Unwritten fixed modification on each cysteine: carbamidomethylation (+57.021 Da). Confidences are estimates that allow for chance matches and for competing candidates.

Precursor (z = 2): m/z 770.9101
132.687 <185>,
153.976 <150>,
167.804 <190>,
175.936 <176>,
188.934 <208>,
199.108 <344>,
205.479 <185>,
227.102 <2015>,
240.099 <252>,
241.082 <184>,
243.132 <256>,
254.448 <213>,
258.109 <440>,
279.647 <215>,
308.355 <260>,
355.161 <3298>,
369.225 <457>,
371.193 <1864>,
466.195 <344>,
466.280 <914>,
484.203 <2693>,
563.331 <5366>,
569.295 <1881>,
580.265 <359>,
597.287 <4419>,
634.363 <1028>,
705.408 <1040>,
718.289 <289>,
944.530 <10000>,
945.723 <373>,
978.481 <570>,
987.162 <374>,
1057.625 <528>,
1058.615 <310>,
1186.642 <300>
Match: PEQELPAAAAPPPPR - secure, 99%
Chemical formula: C69H109N19O21
Monoisotopic mass: 1539.8045 Da
Bonds covered: 9 of 14
From protein: Sodium- and chloride-dependent glycine transporter 2 (SLC6A5, Q9Y345)
Location: 36-50
Species: Homo sapiens
Peak assignments: 199.108 -> a2; 227.102 -> b2; 240.099 -> int(EQ-H2O); 243.132 -> int(EL); 258.109 -> int(EQ); 355.161 -> b3; 369.225 -> y3; 371.193 -> int(QEL); 466.195 -> b4-H2O; 466.280 -> y4; 484.203 -> b4; 563.331 -> y5; 569.295 -> a5; 580.265 -> b5-NH3; 597.287 -> b5; 634.363 -> y6; 705.408 -> y7; 944.530 -> y10; 978.481 -> b10; 1057.625 -> y11; 1186.642 -> y12

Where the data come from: Material from Homo sapiens was analysed. The peptide ions were fragmented by HCD.